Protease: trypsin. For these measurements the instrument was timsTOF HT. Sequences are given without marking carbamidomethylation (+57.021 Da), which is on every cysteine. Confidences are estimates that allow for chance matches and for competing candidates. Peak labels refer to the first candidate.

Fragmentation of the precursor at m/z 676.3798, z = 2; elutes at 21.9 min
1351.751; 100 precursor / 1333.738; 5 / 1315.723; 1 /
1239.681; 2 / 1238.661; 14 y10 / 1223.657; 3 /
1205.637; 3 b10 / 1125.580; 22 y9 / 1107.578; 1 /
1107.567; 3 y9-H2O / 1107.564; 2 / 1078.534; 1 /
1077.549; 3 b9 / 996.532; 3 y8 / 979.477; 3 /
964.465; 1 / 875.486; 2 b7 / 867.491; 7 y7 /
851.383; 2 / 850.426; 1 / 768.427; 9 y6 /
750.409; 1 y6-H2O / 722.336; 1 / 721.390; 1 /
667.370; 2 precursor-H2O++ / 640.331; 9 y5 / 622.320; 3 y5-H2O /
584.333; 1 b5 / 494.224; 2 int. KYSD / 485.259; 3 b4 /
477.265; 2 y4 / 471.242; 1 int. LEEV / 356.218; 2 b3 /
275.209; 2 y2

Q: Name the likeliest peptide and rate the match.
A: ILEEVKYSDKK
Probability correct: 0.99
Other candidates: none

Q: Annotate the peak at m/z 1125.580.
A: The peak at m/z 1125.580 is assigned to y9, which represents the last 9 residues (EEVKYSDKK), charge 1+.

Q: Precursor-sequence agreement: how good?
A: Calculated m/z: 676.3770; error: +4.1 ppm.

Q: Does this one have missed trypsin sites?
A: 2, after K6 and K10.